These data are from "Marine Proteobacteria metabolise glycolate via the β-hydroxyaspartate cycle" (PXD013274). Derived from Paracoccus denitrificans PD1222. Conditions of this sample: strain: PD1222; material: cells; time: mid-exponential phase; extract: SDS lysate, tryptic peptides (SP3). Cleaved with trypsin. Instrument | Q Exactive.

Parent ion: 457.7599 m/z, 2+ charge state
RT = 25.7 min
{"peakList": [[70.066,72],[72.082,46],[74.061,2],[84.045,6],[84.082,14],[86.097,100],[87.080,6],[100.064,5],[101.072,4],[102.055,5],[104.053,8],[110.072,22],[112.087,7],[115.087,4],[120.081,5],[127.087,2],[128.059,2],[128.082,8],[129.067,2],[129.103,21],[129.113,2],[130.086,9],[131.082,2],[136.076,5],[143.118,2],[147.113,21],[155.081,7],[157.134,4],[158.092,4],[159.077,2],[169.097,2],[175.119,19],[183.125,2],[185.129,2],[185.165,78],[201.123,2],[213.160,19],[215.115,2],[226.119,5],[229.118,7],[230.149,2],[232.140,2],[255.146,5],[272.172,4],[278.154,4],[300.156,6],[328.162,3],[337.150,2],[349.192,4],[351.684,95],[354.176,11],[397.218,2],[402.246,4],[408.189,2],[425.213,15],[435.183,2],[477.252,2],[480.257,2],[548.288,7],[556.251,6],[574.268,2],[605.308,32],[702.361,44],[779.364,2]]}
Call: LVPGAQAMK
Reliability: high, 99%
Runners-up: n/a
Mods: none
Elemental formula: C40H71N11O11S
Calculated mass: 913.5055 Da
Error: -0.3 ppm
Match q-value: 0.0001
Species: Paracoccus denitrificans
Measured neutral mass: 913.505 Da
Order taken from the database: L1-V2
Identified fragments:
147.11	y(1)
278.15	y(2)
349.19	y(3)
477.25	y(4)
548.29	y(5)
605.31	y(6)
702.36	y(7)
351.68	y(7)++
213.16	b(2)
129.10	y(1)-H2O
130.09	y(1)-NH3
185.17	a(2)
127.09	int(PG-CO)
129.07	int(GA)
155.08	int(PG)
226.12	int(PGA)
328.16	int(GAQA)
354.18	int(PGAQ)
425.21	int(PGAQA)
70.07	immonium P
72.08	immonium V
84.05	immonium Q-NH3
84.08	immonium K-NH3
86.10	immonium L/I
101.07	immonium Q
104.05	immonium M